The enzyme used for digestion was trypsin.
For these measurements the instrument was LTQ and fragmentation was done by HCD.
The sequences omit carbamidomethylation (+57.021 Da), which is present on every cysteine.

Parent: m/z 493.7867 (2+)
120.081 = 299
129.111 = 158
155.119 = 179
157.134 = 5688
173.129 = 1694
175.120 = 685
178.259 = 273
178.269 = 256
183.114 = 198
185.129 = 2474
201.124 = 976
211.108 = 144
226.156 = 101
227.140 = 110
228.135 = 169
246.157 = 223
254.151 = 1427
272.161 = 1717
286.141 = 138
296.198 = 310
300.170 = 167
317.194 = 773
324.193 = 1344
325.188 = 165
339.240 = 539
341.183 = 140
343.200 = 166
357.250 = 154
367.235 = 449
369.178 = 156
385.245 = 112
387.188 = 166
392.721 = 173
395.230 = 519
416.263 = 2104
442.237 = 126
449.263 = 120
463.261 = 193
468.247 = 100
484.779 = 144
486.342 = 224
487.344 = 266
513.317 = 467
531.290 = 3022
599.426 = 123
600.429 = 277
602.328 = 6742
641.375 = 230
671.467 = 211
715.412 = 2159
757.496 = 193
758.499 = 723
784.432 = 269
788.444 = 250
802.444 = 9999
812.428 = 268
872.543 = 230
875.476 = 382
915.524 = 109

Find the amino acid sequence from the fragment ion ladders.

Precursor neutral mass is 985.559 Da (m/z 493.7867, charge state 2+).

y series, C-terminal end first, starting from the mass of water plus a proton (19.018):
y1 175.120: +156.102 = R
y2 246.157: +71.037 = A
y3 317.194: +71.037 = A
y4 416.263: +99.069 = V
y5 531.290: +115.027 = D
y6 602.328: +71.038 = A
y7 715.412: +113.084 = L/I
y8 802.444: +87.032 = S
y9 915.524: +113.080 = L/I
Gap between the last y ion and the whole peptide (MH+): 71.04 = A

Take a proton (1.007) as the start and read the b series from the N-terminus:
b2 185.129: +184.122 = possibly A + L/I (order not shown)
b3 272.161: +87.032 = S
b4 385.245: +113.084 = L/I

The matched sequence, ALSLADVAAR, has a theoretical mass of 985.556 Da. The steps do not tell L from I, so the letters chosen there are not shown by the ladders.

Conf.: confident, 99%
Fragment matches:
| m/z | ion |
|---|---|
| 157.134 | a2 |
| 175.120 | y1 |
| 185.129 | b2 |
| 246.157 | y2 |
| 254.151 | b3-H2O |
| 272.161 | b3 |
| 286.141 | int(ADV) |
| 300.170 | y3-NH3 |
| 317.194 | y3 |
| 357.250 | a4 |
| 367.235 | b4-H2O |
| 385.245 | b4 |
| 387.188 | int(SLAD) |
| 392.721 | y8-H2O++ |
| 416.263 | y4 |
| 449.263 | y9-H2O++ |
| 484.779 | prec-H2O++ |
| 531.290 | y5 |
| 602.328 | y6 |
| 715.412 | y7 |
| 784.432 | y8-H2O |
| 802.444 | y8 |
| 915.524 | y9 |
Apparently also in the isolation window: ISFQGLPAR (2+, m/z 494.78): b2 201.124, y5 513.317, y6 641.375, y7 788.444, y8 875.476